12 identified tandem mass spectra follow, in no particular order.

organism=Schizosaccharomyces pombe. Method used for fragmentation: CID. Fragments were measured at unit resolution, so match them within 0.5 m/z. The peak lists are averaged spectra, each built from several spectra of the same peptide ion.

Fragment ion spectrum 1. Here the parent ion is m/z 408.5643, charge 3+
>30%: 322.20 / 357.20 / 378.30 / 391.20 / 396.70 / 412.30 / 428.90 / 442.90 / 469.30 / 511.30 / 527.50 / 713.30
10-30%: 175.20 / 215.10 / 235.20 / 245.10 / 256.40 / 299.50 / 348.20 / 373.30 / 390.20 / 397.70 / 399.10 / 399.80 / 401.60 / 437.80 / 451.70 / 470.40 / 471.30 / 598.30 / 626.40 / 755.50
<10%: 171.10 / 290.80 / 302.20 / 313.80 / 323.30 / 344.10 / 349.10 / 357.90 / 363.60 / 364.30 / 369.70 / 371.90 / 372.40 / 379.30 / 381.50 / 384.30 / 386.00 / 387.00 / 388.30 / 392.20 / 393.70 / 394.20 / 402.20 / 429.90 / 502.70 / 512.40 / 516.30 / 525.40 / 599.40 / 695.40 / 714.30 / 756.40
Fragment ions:
mz,ion
175.20,y1
322.20,y2
469.30,y3
235.20,y3^2+
598.30,y4
713.30,y5
357.20,y5^2+
412.30,b4
511.30,b5
256.40,b5^2+
626.40,b6
313.80,b6^2+
755.50,b7
378.30,b7^2+
451.70,b8^2+
525.40,b9^2+
348.20,y5-18^2+
442.90,b8-18^2+
384.30,a4
470.40,y3 13C
512.40,b5 13C
599.40,y4 13C
714.30,y5 13C
756.40,b7 13C
Possible peptides:
  KGLIVDEFFR | very high, 99%
Modified residues: none | Organism: Schizosaccharomyces pombe

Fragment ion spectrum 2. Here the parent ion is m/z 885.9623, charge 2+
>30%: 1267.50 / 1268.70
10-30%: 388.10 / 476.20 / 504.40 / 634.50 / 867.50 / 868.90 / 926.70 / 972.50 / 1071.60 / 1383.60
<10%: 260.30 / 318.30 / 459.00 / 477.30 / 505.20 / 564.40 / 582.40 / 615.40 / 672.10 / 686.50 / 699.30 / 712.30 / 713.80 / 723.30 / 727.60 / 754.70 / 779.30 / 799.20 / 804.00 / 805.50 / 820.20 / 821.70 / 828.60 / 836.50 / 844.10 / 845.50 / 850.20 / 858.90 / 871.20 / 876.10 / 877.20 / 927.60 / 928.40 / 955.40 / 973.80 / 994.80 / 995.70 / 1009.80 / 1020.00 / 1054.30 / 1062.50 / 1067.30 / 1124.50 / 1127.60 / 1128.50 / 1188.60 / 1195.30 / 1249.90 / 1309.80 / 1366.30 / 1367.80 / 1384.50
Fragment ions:
mz,ion
388.10,y4
615.40,y6
972.50,y9
1071.60,y10
1267.50,y12
634.50,y12^2+
727.60,y13^2+
504.40,b4
799.20,b7
1383.60,b12
712.30,y7-18
955.40,y9-17
476.20,a4
1128.50,a10
505.20,b4 13C
1268.70,y12 13C
1384.50,b12 13C
Possible peptides:
  LFGWPVVQNDNLPSGK | high, 90%
Modified residues: none | Organism: Schizosaccharomyces pombe

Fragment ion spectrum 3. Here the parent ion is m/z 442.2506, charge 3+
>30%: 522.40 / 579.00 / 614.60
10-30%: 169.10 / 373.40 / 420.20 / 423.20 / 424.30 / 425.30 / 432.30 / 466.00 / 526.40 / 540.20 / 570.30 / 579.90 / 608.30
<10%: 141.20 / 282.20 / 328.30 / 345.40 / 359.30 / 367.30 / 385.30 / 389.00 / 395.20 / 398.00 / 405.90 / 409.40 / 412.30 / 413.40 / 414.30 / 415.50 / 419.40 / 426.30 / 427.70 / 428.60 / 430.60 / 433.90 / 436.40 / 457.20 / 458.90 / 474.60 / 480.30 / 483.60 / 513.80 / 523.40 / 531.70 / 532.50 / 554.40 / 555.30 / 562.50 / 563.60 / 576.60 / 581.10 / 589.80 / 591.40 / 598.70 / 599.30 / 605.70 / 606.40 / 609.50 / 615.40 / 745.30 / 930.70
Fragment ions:
mz,ion
480.30,y4
608.30,y5
373.40,y6^2+
466.00,y8^2+
522.40,y9^2+
579.00,y10^2+
614.60,y11^2+
169.10,b2
282.20,b3
395.20,b4
359.30,b7^2+
423.20,b8^2+
458.90,b9^2+
540.20,b10^2+
589.80,b11^2+
141.20,a2
424.30,a5
570.30,y10-17^2+ or y10-18^2+
Possible peptides:
  PALLGQHQAYVK | very high, 99%
Modified residues: none | Organism: Schizosaccharomyces pombe

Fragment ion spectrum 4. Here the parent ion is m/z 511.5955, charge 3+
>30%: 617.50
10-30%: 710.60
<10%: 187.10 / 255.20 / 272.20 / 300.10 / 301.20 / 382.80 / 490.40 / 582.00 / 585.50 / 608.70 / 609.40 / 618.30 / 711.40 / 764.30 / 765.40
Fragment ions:
mz,ion
764.30,y6
582.00,y9^2+
617.50,y10^2+
710.60,y11^2+
300.10,b2
272.20,a2
765.40,y6 13C
Possible peptides:
  LWAFNHPLM(+15.99)YPK | high, 90%
Modified residues: oxidation on M9 | Organism: Schizosaccharomyces pombe

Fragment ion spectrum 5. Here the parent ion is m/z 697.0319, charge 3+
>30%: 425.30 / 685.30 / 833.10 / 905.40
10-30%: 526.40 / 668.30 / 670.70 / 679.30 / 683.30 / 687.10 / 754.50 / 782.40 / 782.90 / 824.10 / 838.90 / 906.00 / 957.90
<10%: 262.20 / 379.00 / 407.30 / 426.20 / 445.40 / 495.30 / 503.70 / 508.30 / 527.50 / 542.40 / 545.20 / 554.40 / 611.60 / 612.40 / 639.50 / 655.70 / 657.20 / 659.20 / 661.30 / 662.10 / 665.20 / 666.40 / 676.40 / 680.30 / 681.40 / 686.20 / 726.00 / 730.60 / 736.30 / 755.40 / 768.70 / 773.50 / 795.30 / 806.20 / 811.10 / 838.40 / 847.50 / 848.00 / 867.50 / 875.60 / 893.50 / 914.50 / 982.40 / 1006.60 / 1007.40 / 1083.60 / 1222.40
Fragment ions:
mz,ion
262.20,y2
425.30,y3
526.40,y4
639.50,y5
754.50,y6
867.50,y7
1083.60,y9
542.40,y9^2+
847.50,y15^2+
683.30,b7
893.50,b9
1006.60,b10
554.40,b11^2+
668.30,b13^2+
726.00,b14^2+
782.90,b15^2+
833.10,b16^2+
914.50,b17^2+
957.90,b18^2+
407.30,y3-18
508.30,y4-18
838.40,y15-18^2+
666.40,b7-17
773.50,b15-18^2+
824.10,b16-18^2+
905.40,b17-18^2+
426.20,y3 13C
527.50,y4 13C
755.40,y6 13C
1007.40,b10 13C
Possible peptides:
  QPGLSEAPLLTDLDLTYSR | very high, 99%
Modified residues: none | Organism: Schizosaccharomyces pombe

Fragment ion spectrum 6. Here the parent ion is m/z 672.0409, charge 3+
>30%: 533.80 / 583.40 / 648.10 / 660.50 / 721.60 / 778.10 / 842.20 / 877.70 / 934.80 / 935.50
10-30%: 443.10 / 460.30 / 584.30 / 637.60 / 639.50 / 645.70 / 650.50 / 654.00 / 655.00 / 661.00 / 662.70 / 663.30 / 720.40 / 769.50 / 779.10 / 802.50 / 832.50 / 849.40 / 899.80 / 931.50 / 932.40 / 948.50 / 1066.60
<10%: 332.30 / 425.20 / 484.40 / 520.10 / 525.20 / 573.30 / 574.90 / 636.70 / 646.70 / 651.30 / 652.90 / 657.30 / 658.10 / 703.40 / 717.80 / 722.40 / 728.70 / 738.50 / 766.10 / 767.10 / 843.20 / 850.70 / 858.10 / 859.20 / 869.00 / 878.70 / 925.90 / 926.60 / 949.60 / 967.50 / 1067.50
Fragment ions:
mz,ion
332.30,y3
460.30,y4
573.30,y5
720.40,y6
849.40,y7
425.20,y7^2+
948.50,y8
738.50,b7
967.50,b9
484.40,b9^2+
1066.60,b10
533.80,b10^2+
583.40,b11^2+
648.10,b12^2+
721.60,b13^2+
778.10,b14^2+
842.20,b15^2+
877.70,b16^2+
934.80,b17^2+
703.40,y6-17
832.50,y7-17
931.50,y8-17
932.40,y8-17 13C
949.60,y8 13C
1067.50,b10 13C
Possible peptides:
  RGIQLAVDNVVEFLQANK | very high, 99%
Modified residues: none | Organism: Schizosaccharomyces pombe

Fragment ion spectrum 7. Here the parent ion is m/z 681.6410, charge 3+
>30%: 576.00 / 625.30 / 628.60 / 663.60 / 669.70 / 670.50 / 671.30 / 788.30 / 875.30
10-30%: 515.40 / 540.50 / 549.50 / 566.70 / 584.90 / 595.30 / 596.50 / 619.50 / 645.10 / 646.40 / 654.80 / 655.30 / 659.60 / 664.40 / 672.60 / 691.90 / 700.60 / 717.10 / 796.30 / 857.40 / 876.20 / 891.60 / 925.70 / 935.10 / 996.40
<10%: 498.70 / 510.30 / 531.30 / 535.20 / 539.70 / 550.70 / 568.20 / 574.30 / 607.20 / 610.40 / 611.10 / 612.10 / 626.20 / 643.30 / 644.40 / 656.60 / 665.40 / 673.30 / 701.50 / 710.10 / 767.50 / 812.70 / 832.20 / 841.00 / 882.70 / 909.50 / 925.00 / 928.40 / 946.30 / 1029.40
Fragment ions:
mz,ion
510.30,y4
625.30,y5
788.30,y6
875.30,y7
946.30,y8
996.40,b10
498.70,b10^2+
549.50,b11^2+
584.90,b12^2+
628.60,b13^2+
767.50,b15^2+
841.00,b16^2+
891.60,b17^2+
857.40,y7-18
928.40,y8-18
619.50,b13-18^2+
935.10,y17^2+ or b18^2+
626.20,y5 13C
876.20,y7 13C
Possible peptides:
  SSNSAHDLLATASYDM(+15.99)TSR | very high, 99%
Modified residues: oxidation on M16 | Organism: Schizosaccharomyces pombe

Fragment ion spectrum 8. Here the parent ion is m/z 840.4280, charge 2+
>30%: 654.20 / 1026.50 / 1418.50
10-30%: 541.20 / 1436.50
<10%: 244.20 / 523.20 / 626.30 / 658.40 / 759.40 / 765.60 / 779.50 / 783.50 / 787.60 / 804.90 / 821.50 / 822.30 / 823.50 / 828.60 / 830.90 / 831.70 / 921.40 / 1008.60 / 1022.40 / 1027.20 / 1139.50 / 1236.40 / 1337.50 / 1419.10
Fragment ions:
mz,ion
244.20,y2
658.40,y6
759.40,y7
1026.50,y10
541.20,b5
654.20,b6
921.40,b9
1022.40,b10
1236.40,b12
1337.50,b13
1436.50,b14
1008.60,y10-18
523.20,b5-18
1418.50,b14-18
626.30,a6
Possible peptides:
  Q(-17.03)GEQDIPGLTDVTVPK | high, 90%
Modified residues: cyclisation to pyroglutamate on Q1

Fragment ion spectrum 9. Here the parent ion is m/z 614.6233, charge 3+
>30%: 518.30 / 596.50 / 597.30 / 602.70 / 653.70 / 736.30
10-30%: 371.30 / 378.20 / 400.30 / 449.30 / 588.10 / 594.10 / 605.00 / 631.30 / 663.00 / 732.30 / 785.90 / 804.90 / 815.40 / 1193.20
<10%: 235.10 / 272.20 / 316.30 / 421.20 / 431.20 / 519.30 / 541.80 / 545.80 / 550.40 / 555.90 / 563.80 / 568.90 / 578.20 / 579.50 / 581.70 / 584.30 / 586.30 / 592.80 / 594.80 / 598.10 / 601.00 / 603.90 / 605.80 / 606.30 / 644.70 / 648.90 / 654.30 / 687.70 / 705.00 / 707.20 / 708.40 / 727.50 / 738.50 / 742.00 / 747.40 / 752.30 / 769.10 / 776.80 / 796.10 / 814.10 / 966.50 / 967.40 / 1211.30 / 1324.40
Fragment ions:
mz,ion
272.20,y2
371.30,y3
518.30,y4
631.30,y5
316.30,y5^2+
732.30,y6
545.80,y9^2+
814.10,y13^2+
752.30,b6
555.90,b9^2+
1211.30,b10
1324.40,b11
663.00,b11^2+
736.30,b12^2+
785.90,b13^2+
815.40,y7-18
804.90,y13-18^2+
597.30,b10-18^2+
653.70,b11-18^2+
519.30,y4 13C
Possible peptides:
  NTDEYEQETTIFVPR | very high, 99%
Modified residues: none | Organism: Schizosaccharomyces pombe

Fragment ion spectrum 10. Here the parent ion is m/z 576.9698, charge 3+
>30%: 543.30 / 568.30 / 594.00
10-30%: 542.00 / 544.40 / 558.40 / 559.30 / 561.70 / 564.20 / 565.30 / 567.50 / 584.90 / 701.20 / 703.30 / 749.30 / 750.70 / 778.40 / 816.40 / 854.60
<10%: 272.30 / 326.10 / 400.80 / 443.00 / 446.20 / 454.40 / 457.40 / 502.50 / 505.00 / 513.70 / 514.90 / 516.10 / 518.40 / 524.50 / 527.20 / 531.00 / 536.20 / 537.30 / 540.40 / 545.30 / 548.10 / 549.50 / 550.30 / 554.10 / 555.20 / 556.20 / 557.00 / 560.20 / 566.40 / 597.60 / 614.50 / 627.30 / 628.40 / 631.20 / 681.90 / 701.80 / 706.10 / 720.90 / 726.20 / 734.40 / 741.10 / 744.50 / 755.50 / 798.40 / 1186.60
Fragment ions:
mz,ion
446.20,y4
543.30,y5
272.30,y5^2+
816.40,y8
513.70,y10^2+
703.30,b7
514.90,b10^2+
558.40,b11^2+
1186.60,b12
594.00,b12^2+
798.40,y8-18
584.90,b12-18^2+
544.40,y5 13C
Possible peptides:
  LM(+15.99)LGASNPLDSAPGTIR | very high, 99%
Modified residues: oxidation on M2 | Organism: Schizosaccharomyces pombe

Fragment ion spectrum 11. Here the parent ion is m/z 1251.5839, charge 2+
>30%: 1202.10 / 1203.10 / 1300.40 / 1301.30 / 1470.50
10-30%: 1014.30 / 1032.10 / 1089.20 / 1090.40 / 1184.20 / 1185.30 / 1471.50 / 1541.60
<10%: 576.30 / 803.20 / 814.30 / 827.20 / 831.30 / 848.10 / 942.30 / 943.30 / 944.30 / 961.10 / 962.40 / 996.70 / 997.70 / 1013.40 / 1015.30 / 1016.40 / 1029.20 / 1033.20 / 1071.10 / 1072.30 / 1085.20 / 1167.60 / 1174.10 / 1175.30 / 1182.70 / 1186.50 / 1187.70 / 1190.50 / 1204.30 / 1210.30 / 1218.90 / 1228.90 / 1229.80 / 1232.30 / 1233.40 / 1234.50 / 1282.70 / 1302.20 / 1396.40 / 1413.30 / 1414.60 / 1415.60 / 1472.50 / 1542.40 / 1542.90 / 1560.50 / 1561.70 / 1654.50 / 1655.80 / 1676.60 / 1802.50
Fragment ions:
mz,ion
827.20,y7
942.30,y8
1300.40,y11
1470.50,y13
1541.60,y14
1654.50,y15
848.10,b8
961.10,b9
1032.10,b10
1560.50,b15
944.30,b9-17
1014.30,b10-18
1184.20,b12-18
1089.20,y9 or b11
1033.20,b10 13C
1301.30,y11 13C
1471.50,y13 13C
Possible peptides:
  SAVNAEEFLAGLPNFDSEFASMR | high, 90%
Modified residues: none | Organism: Schizosaccharomyces pombe

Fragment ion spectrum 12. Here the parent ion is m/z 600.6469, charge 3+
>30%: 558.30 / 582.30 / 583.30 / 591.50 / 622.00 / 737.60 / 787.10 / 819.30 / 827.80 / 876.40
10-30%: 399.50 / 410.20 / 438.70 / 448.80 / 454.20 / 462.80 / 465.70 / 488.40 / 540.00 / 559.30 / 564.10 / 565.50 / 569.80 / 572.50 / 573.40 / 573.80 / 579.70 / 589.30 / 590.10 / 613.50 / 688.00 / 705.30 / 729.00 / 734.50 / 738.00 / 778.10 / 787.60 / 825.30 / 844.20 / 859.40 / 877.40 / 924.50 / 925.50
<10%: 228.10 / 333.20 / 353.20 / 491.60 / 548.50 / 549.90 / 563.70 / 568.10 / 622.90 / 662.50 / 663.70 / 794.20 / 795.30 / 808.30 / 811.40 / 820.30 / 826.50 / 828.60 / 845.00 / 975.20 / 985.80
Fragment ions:
mz,ion
333.20,y2
558.30,y4
705.30,y5
353.20,y5^2+
819.30,y6
410.20,y6^2+
876.40,y7
438.70,y7^2+
488.40,y8^2+
569.80,y9^2+
688.00,y11^2+
737.60,y12^2+
787.10,y13^2+
844.20,y14^2+
228.10,b2
924.50,b8
462.80,b8^2+
548.50,b10^2+
622.00,b11^2+
734.50,b13^2+
827.80,b14^2+
808.30,b7-17
559.30,y4 13C
820.30,y6 13C
877.40,y7 13C
925.50,b8 13C
Possible peptides:
  LNVVHVYVGNM(+15.99)PQWK | very high, 99%
Modified residues: oxidation on M11 | Organism: Schizosaccharomyces pombe